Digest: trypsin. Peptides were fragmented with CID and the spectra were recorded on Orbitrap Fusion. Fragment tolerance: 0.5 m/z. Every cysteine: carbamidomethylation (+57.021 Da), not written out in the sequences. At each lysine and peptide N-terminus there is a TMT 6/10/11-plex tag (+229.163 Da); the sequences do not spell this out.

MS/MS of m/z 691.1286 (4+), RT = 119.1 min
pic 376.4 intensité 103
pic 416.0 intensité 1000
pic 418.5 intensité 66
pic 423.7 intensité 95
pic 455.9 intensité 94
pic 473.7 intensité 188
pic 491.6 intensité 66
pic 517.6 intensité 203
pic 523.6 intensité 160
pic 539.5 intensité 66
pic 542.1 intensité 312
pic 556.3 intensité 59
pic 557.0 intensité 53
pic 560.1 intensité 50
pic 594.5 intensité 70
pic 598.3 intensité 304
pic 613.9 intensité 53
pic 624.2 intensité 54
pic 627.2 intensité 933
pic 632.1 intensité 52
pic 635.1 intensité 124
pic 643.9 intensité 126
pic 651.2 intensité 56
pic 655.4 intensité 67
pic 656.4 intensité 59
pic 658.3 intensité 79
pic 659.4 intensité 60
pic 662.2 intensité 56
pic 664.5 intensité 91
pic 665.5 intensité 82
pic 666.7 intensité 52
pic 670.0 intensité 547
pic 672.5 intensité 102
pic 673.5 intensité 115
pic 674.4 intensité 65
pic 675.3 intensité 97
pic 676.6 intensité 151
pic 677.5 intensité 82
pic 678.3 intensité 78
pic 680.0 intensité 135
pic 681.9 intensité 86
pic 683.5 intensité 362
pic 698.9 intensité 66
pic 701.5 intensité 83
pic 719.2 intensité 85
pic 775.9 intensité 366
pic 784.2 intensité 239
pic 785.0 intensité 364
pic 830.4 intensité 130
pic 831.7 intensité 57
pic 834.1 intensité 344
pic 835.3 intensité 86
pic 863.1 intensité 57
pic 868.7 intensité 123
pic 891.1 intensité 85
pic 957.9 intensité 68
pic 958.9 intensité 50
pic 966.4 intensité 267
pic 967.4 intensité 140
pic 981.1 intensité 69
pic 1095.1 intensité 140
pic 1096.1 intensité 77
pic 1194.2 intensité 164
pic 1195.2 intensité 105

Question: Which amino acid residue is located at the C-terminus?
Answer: Lysine, i.e. K.

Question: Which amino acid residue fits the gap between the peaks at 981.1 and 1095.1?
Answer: They sit 114.0 apart, and that matches asparagine (N) (residue mass 114.0).

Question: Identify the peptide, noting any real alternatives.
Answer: ESGTDDFNVW[+15.9949]IGLHDPKK
Assignment confidence: high
Runners-up: none found

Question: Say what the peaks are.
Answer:
y3(2+)	416.0
y5(2+)	542.1
y6(2+) or b9(2+)	598.3
y8(2+)	683.5
b5	719.2
y9(2+) or b12(2+)	784.2
y3	830.4
b6 or y10(2+)	834.1
y11(2+)	891.1
b15(2+)	966.4
b7	981.1
b8	1095.1
b8+i	1096.1
b9	1194.2
b9+i	1195.2

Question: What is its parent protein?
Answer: Lithostathine-1-alpha (REG1A, P05451), residues 90 to 107.

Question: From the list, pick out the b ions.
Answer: b5, b7, b8, b9 and b15.

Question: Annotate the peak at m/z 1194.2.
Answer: Ion b9 is the peak at m/z 1194.2: the first 9 residues (ESGTDDFNV), charge 1+.